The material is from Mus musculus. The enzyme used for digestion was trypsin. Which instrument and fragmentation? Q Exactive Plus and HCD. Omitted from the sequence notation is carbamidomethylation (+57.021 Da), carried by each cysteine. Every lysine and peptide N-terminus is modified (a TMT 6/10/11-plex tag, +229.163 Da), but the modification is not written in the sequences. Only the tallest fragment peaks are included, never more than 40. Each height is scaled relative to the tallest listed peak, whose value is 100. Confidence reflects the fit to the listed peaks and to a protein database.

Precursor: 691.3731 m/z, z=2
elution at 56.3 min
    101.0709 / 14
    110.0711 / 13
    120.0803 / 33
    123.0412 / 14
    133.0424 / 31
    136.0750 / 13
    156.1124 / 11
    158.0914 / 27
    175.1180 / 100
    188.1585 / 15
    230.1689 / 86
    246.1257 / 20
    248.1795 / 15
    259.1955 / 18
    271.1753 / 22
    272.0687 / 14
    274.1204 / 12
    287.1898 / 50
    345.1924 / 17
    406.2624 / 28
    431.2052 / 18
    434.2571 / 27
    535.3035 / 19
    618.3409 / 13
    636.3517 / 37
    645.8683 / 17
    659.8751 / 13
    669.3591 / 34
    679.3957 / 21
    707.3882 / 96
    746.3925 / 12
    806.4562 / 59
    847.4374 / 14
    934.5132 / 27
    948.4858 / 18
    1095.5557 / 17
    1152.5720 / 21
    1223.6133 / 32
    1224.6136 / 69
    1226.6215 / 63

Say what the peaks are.
ion	m/z
y(1)+ +R	175.1180
y(6)+	746.3925
y(7)+ +T	847.4374
y(8)+ +T	948.4858
y(9)+ +F	1095.5557
b(1)+ +G	287.1898
b(2)+ +F	434.2571
b(3)+ +T	535.3035
b(4)+ +T	636.3517
b(5)+ +A	707.3882
b(6)+ +V	806.4562
b(7)+ +Q	934.5132
y(1)-NH3+	158.0914
y(2)-NH3+	271.1753
y(3)-NH3+	431.2052
b(4)-H2O+	618.3409
a(1)+	259.1955
a(2)+	406.2624
a(5)+	679.3957
internal-CL-CO	246.1257
internal-CL	274.1204
Imm-Q	101.0709
Imm-F	120.0803
Imm-C(cam)	133.0424
cleaved tag	230.1689

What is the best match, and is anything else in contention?
GFTTAVQCLR (0.99)

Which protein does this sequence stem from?
1-acyl-sn-glycerol-3-phosphate acyltransferase gamma (Agpat3, Q9D517), residues 210 to 219.